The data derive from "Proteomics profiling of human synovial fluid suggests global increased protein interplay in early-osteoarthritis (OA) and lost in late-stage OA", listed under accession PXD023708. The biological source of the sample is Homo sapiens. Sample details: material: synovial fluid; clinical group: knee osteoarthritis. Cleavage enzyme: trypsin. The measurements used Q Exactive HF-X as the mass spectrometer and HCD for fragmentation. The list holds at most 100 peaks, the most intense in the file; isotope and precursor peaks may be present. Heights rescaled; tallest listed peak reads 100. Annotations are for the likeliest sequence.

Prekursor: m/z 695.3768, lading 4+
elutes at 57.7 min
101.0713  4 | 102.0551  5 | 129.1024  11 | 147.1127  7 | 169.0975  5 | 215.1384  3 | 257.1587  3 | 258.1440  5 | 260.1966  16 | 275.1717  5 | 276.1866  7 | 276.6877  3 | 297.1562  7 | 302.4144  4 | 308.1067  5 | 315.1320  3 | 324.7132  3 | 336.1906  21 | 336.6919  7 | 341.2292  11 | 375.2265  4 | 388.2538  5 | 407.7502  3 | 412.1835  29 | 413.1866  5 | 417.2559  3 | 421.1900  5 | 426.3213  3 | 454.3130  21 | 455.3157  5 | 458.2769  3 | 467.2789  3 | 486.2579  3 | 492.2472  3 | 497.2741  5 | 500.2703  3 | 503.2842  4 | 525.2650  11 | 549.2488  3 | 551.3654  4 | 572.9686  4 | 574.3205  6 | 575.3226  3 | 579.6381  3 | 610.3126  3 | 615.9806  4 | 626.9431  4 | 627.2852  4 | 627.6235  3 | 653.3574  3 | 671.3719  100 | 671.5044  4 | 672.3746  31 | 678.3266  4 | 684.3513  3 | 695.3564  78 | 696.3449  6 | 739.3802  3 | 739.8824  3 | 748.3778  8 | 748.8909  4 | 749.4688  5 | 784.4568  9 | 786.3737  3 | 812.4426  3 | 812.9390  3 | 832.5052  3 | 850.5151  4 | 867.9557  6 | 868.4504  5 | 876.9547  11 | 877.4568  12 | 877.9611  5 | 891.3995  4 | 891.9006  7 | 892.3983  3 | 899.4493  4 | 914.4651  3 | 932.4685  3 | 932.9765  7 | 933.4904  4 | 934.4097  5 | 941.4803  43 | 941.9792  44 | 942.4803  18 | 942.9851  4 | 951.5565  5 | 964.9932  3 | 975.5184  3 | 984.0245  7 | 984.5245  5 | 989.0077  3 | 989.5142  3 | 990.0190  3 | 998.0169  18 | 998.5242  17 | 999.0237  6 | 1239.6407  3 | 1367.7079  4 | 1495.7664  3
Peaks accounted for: {"147.1127": "y1+ +K", "260.1966": "y2+ +I", "375.2265": "y3+ +D", "503.2842": "y4+ +Q", "574.3205": "y5+ +A", "671.3719": "y6+ +P", "336.1906": "y6++", "784.4568": "y7+ +L", "914.4651": "y15++", "964.9932": "y16++ +T", "341.2292": "b3+ +ALR", "454.3130": "b4+ +L", "551.3654": "b5+ +P", "276.1866": "b5++", "324.7132": "b6++ +P", "749.4688": "b7+ +T", "850.5151": "b8+ +T", "951.5565": "b9+ +T", "1239.6407": "b11+ +C[Carbamidomethyl]Q", "1367.7079": "b12+ +Q", "684.3513": "b12++", "1495.7664": "b13+ +Q", "812.4426": "b14++ +K", "876.9547": "b15++ +E", "941.4803": "b16++ +E", "998.0169": "b17++ +L", "129.1024": "y1-H2O+", "486.2579": "y4-NH3+", "653.3574": "y6-H2O+", "832.5052": "b8-H2O+", "467.2789": "b9-H2O++", "739.3802": "b13-H2O++", "867.9557": "b15-H2O++", "932.4685": "b16-H2O++", "989.0077": "b17-H2O++", "426.3213": "a4+", "169.0975": "int PA", "257.1587": "int QK", "258.1440": "int KE", "297.1562": "int PAQ", "315.1320": "int AQD", "412.1835": "int PAQD", "500.2703": "int KEEL", "525.2650": "int PAQDI", "101.0713": "Imm-Q", "102.0551": "Imm-E", "276.6877": "b5++ iso1", "336.6919": "y6++ iso1", "413.1866": "int PAQD iso1", "455.3157": "b4+ iso1", "575.3226": "y5+ iso1", "672.3746": "y6+ iso1", "739.8824": "b13-H2O++ iso1", "812.9390": "b14++ iso1", "868.4504": "b15-H2O++ iso1", "877.4568": "b15++ iso1", "877.9611": "b15++ iso2", "941.9792": "b16++ iso1", "942.4803": "b16++ iso2", "942.9851": "b16++ iso3", "989.5142": "b17-H2O++ iso1", "990.0190": "b17-H2O++ iso2", "998.5242": "b17++ iso1", "999.0237": "b17++ iso2"}
Peptide call: ALRLPPTTTC[Carbamidomethyl]QQQKEELLPAQDIK
Conf.: confident, 99%
PTMs: carbamidomethylation on C10
Theoretical neutral mass: 2777.4746 Da
Precursor mass error: +1.3 ppm
Source protein: Complement factor B (CFB, P00751)
Neutral mass: 2777.478 Da